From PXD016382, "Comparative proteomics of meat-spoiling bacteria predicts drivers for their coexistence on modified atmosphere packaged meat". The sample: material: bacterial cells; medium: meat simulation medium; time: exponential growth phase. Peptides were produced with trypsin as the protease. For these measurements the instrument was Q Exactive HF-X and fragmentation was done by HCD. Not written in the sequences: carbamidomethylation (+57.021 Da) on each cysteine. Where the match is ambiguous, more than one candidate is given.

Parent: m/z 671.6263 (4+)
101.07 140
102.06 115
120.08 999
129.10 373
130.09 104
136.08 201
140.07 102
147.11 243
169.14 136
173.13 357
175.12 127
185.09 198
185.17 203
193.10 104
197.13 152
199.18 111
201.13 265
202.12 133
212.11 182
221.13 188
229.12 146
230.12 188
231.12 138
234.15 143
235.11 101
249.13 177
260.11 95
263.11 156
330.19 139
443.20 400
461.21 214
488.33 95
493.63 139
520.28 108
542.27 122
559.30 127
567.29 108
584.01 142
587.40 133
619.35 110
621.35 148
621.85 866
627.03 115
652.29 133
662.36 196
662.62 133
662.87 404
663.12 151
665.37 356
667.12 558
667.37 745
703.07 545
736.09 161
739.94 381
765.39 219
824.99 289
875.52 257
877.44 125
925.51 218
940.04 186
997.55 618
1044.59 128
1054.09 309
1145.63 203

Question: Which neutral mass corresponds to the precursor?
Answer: It comes to 2682.476 Da, via (m/z − 1.00728) × 4.

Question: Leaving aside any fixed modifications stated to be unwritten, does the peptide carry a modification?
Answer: No, none to report.

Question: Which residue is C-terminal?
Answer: Lysine (K)

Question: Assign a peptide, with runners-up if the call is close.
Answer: QTFTVIDETGIHARPATLLVQSASK, 0.99

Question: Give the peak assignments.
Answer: [(101.07, "a1"), (102.06, "E immonium"), (120.08, "F immonium"), (129.10, "y1-H2O"), (130.09, "y1-NH3"), (147.11, "y1"), (173.13, "int(TV-CO)"), (201.13, "int(TV)"), (202.12, "a2"), (212.11, "b2-H2O"), (221.13, "int(TF-CO)"), (229.12, "int(ID)"), (230.12, "b2"), (231.12, "int(TF-H2O)"), (234.15, "y2"), (249.13, "int(TF)"), (461.21, "b4-NH3"), (493.63, "y14^3+"), (520.28, "y5"), (559.30, "b5-H2O"), (584.01, "y17^3+"), (619.35, "y6"), (627.03, "y18^3+"), (665.37, "y19^3+"), (667.12, "precursor-H2O^4+"), (667.37, "precursor-NH3^4+"), (703.07, "y20^3+"), (736.09, "y21^3+"), (739.94, "y14^2+"), (824.99, "y16^2+"), (875.52, "y17^2+"), (940.04, "y18^2+"), (997.55, "y19^2+"), (1054.09, "y20^2+")]

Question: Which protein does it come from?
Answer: Phosphocarrier protein HPr (ptsH, A0A1D2KKG1, Brochothrix thermosphacta), residues 4 to 28.